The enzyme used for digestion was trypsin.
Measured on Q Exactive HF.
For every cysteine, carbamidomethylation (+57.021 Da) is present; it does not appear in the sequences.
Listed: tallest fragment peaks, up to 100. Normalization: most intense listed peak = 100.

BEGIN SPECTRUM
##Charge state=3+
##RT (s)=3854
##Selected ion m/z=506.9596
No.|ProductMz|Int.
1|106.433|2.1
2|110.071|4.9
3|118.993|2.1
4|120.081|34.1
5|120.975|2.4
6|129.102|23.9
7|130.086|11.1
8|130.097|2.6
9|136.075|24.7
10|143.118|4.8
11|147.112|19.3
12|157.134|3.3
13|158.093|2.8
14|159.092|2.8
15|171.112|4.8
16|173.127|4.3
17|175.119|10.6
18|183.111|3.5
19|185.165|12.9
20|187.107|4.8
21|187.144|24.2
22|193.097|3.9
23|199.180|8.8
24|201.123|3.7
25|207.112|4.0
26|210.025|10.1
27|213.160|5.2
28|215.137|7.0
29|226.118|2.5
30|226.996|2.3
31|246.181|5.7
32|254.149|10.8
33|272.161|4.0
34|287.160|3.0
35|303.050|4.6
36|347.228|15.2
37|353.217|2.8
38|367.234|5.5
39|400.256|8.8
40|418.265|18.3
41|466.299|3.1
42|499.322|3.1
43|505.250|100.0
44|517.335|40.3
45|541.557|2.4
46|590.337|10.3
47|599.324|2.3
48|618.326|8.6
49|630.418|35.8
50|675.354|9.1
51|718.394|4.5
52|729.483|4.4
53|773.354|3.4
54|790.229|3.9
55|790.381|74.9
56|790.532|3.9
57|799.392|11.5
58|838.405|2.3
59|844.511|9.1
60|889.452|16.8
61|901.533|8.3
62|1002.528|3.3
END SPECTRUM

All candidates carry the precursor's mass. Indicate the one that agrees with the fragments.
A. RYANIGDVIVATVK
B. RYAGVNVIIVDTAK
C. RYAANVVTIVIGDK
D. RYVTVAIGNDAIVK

Answer: A (RYANIGDVIVATVK).

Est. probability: 99%
Interpreted peaks: 129.102 y1-18, 130.086 y1-17, 136.075 immonium Y, 143.118 internal IG-28, 147.112 y1, 171.112 internal IG, 185.165 internal VI-28, 201.123 y4-17(2+), 213.160 internal VI, 246.181 y2, 254.149 internal VAT-18, 272.161 internal VAT, 347.228 y3, 400.256 y4-18, 418.265 y4, 499.322 y5-18, 505.250 b4, 517.335 y5, 590.337 a5, 618.326 b5, 630.418 y6, 675.354 b6, 729.483 y7, 773.354 b7-17, 790.381 b7, 844.511 y8, 889.452 b8, 901.533 y9, 1002.528 b9